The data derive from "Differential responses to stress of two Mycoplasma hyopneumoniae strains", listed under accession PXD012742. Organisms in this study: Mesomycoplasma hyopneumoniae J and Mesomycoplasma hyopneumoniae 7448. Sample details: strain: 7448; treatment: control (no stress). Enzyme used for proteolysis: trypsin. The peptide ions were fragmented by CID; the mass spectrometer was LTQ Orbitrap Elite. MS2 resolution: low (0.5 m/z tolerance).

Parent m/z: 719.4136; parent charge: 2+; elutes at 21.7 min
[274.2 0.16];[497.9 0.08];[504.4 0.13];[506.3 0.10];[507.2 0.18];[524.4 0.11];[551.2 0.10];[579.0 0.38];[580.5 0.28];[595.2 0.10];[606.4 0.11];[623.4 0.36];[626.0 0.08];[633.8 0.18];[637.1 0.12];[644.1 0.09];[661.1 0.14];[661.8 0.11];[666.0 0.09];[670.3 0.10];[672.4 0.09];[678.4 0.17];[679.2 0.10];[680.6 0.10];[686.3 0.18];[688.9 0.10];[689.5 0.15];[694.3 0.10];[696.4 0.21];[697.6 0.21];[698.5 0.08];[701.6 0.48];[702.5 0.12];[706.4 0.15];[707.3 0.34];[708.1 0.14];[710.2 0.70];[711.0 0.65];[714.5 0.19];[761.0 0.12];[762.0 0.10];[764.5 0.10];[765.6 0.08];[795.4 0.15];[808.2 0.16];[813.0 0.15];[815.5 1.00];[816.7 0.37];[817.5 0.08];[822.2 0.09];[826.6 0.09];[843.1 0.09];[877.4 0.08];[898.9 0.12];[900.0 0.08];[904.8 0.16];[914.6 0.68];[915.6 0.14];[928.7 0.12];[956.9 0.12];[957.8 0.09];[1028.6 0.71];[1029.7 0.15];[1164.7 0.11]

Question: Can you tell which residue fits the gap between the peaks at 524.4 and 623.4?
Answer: Spacing 99.0 -> valine (V), residue mass 99.1.

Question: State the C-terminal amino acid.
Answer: R, arginine.

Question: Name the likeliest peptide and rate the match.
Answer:
#1 (-17.03)-QAVKNVTPLTEVR - 0.99

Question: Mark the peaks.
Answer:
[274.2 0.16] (y2);[497.9 0.08] (none);[504.4 0.13] (y4);[506.3 0.10] (b5-18);[507.2 0.18] (b5-17);[524.4 0.11] (b5);[551.2 0.10] (none);[579.0 0.38] (y10^2);[580.5 0.28] (none);[595.2 0.10] (none);[606.4 0.11] (b6-17);[623.4 0.36] (b6);[626.0 0.08] (none);[633.8 0.18] (none);[637.1 0.12] (none);[644.1 0.09] (none);[661.1 0.14] (none);[661.8 0.11] (none);[666.0 0.09] (none);[670.3 0.10] (none);[672.4 0.09] (none);[678.4 0.17] (none);[679.2 0.10] (none);[680.6 0.10] (none);[686.3 0.18] (none);[688.9 0.10] (none);[689.5 0.15] (none);[694.3 0.10] (none);[696.4 0.21] (y6-18 or a7);[697.6 0.21] (none);[698.5 0.08] (none);[701.6 0.48] (none);[702.5 0.12] (none);[706.4 0.15] (b7-18);[707.3 0.34] (none);[708.1 0.14] (none);[710.2 0.70] (p-18^2);[711.0 0.65] (none);[714.5 0.19] (y6);[761.0 0.12] (none);[762.0 0.10] (none);[764.5 0.10] (none);[765.6 0.08] (none);[795.4 0.15] (none);[808.2 0.16] (none);[813.0 0.15] (none);[815.5 1.00] (y7);[816.7 0.37] (none);[817.5 0.08] (none);[822.2 0.09] (none);[826.6 0.09] (none);[843.1 0.09] (none);[877.4 0.08] (none);[898.9 0.12] (none);[900.0 0.08] (none);[904.8 0.16] (none);[914.6 0.68] (y8);[915.6 0.14] (y8+i);[928.7 0.12] (none);[956.9 0.12] (none);[957.8 0.09] (none);[1028.6 0.71] (y9);[1029.7 0.15] (y9+i);[1164.7 0.11] (b11)

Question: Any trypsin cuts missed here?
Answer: No cut occurred after K4, so the count is 1.

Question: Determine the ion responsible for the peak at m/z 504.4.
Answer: The signal at m/z 504.4 corresponds to y4, namely the last 4 residues (TEVR), charge 1+.